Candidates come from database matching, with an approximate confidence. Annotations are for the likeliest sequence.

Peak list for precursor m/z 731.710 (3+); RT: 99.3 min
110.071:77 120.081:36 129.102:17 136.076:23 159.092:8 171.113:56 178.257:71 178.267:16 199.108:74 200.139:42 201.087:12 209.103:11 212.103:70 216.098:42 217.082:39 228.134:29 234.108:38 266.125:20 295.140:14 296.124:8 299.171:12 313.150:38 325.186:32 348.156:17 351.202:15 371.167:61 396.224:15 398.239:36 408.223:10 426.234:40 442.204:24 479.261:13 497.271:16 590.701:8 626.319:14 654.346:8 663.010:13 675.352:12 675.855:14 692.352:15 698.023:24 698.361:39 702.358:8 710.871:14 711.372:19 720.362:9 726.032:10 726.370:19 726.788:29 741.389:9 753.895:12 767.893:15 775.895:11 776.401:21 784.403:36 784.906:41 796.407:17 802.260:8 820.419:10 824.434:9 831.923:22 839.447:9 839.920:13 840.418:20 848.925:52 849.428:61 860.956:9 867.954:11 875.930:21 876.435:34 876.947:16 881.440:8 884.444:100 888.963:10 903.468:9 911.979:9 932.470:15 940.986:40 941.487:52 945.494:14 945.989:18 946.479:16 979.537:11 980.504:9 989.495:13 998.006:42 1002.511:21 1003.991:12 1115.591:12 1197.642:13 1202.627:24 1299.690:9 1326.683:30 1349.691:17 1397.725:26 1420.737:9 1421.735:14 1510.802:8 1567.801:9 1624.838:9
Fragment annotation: 234.108 -> y2 +QS | 371.167 -> y3 +H | 442.204 -> y4 +A | 839.447 -> y7 +RQL | 1002.511 -> y8 +Y | 1115.591 -> y9 +L | 1202.627 -> y10 +S | 1349.691 -> y11 +F | 675.352 -> y11^2+ | 1420.737 -> y12 +A | 710.871 -> y12^2+ | 1567.801 -> y13 +F | 784.403 -> y13^2+ | 848.925 -> y14^2+ +E | 884.444 -> y15^2+ +A | 940.986 -> y16^2+ +L | 998.006 -> y17^2+ +N | 698.023 -> y18^3+ +P | 199.108 -> b2 +TP | 313.150 -> b3 +N | 426.234 -> b4 +L | 497.271 -> b5 +A | 626.319 -> b6 +E | 911.979 -> b16^2+ | 980.504 -> b17^2+ +H | 216.098 -> y2-H2O | 217.082 -> y2-NH3 | 702.358 -> y12-NH3^2+ | 775.895 -> y13-NH3^2+ | 839.920 -> y14-H2O^2+ | 840.418 -> y14-NH3^2+ | 875.930 -> y15-NH3^2+ | 932.470 -> y16-NH3^2+ | 989.495 -> y17-NH3^2+ | 295.140 -> b3-H2O | 296.124 -> b3-NH3 | 408.223 -> b4-H2O | 479.261 -> b5-H2O | 867.954 -> b15-NH3^2+ | 903.468 -> b16-NH3^2+ | 171.113 -> a2 | 398.239 -> a4 | 726.032 -> prec-NH3^3+ | 200.139 -> int NL-CO | 201.087 -> int AE | 209.103 -> int AH | 212.103 -> int PN | 228.134 -> int NL | 266.125 -> int HQ | 299.171 -> int NLA | 325.186 -> int PNL | 348.156 -> int AEF | 396.224 -> int PNLA | 110.071 -> Imm-H | 120.081 -> Imm-F | 136.076 -> Imm-Y | 675.855 -> y11^2+ 13C | 698.361 -> y18^3+ 13C | 711.372 -> y12^2+ 13C | 726.370 -> prec-NH3^3+ 13C | 784.906 -> y13^2+ 13C | 849.428 -> y14^2+ 13C | 876.435 -> y15-NH3^2+ 13C | 941.487 -> y16^2+ 13C | 1421.735 -> y12 13C
Candidate: TPNLAEFAFSLYRQLAHQS
Estimated confidence: firm
Chemical formula: C100H149N27O29 | Calculated mass: 2192.1015 Da | Intensity explained: 77% | Cleavages seen: 15 of 18 | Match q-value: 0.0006 | Protein: Alpha-1-antitrypsin (SERPINA1, P01009) | Residues: 51-69 | Taxon: Homo sapiens | Precursor neutral mass: 2192.108 Da

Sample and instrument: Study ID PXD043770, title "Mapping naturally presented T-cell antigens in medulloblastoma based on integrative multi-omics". organism=Homo sapiens. Conditions of this sample: material: brain tumor tissue; clinical group: medulloblastoma; extract: HLA class II immunoprecipitation (Tü39 and L243). Digestion enzyme: none used. Data were collected with HCD fragmentation on Orbitrap Fusion Lumos.